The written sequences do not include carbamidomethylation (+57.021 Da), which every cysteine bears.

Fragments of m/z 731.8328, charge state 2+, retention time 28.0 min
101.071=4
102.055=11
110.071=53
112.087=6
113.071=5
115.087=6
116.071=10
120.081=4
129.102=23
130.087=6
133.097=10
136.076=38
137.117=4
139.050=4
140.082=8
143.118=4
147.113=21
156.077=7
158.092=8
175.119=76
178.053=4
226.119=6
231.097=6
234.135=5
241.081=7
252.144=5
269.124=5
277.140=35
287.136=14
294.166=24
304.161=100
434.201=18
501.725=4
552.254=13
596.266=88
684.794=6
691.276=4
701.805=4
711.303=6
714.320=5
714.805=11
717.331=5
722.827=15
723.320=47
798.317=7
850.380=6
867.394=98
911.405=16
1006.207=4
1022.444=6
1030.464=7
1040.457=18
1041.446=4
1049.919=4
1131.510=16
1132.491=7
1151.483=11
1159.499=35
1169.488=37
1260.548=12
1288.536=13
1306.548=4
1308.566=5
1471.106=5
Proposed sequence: HREELSDYEER (secure)
Formula: C60H91N19O24
Calculated mass: 1461.6484 Da
Mass error: +1.8 ppm
Matched intensity: 79%
Backbone bonds with an ion: 9 of 10
Organism: Homo sapiens
Stretches of unproven order: H1-R2
Peak labels: 102.06 is Imm-E, 110.07 is Imm-H, 112.09 is Imm-R-NH3, 136.08 is Imm-Y, 158.09 is y1-NH3, 175.12 is y1, 277.14 is b2-NH3, 287.14 is y2-NH3, 294.17 is b2, 304.16 is y2, 434.20 is b7 2+, 552.25 is b4, 596.27 is y4, 711.30 is y5, 722.83 is p-H2O 2+, 723.32 is p-NH3 2+, 798.32 is y6, 850.38 is b7-NH3, 867.39 is b7, 911.41 is y7, 1022.44 is y8-H2O, 1030.46 is b8, 1040.46 is y8, 1131.51 is a9, 1151.48 is y9-H2O, 1159.50 is b9, 1169.49 is y9, 1260.55 is a10, 1288.54 is b10, 1308.57 is y10-NH3

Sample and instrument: The biological material was derived from Homo sapiens. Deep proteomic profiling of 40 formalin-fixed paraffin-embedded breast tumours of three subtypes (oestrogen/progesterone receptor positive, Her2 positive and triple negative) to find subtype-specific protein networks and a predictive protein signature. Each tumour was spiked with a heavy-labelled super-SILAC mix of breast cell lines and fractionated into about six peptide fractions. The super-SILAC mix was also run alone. Sample conditions: material: breast tumour tissue (FFPE) spiked with super-SILAC mix. Peptides were generated by digestion with trypsin. Note that fragmentation was by HCD.